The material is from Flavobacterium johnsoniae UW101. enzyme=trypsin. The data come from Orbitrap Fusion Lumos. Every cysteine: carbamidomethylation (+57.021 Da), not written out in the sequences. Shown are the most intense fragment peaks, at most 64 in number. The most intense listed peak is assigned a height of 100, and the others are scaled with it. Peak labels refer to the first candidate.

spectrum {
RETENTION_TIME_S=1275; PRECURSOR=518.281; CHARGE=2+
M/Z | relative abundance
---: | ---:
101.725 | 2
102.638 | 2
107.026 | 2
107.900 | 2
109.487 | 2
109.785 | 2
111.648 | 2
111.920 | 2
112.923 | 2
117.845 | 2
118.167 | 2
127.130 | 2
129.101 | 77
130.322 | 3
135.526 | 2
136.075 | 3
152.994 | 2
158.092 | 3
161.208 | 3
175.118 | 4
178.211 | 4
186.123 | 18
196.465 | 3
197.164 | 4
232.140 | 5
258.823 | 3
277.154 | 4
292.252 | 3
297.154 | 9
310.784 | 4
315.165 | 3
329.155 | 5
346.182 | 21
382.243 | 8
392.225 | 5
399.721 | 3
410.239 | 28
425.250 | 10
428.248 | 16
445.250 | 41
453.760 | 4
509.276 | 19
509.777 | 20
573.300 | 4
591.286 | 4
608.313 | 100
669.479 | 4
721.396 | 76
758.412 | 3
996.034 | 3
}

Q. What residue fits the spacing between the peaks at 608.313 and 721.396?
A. The residue matching the gap of 113.083 is leucine or isoleucine (L/I), residue mass 113.084.

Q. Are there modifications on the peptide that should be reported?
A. No.

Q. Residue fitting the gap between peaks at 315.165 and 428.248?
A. They sit 113.083 apart, and that matches leucine or isoleucine (L/I) (residue mass 113.084).

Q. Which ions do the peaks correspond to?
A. 175.118 = y1; 232.140 = y2; 346.182 = y3; 445.250 = y4; 608.313 = y5; 721.396 = y6; 425.250 = y7(2+); 453.760 = y8(2+); 315.165 = b3; 428.248 = b4; 158.092 = y1-NH3; 329.155 = y3-NH3; 591.286 = y5-NH3; 297.154 = b3-H2O; 410.239 = b4-H2O; 573.300 = b5-H2O; 509.276 = prec-H2O(2+); 186.123 = internal-GK; 277.154 = internal-LY; 136.075 = immonium Y; 509.777 = prec-H2O(2+) 13C

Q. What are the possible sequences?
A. EGKLYVNGR
Confidence: confident, 99%

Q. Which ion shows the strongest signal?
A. The peak at m/z 608.313 is assigned to y5, which represents the last 5 residues (YVNGR), charge 1+.

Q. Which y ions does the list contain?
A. y1, y2, y3, y4, y5, y6, y7 and y8.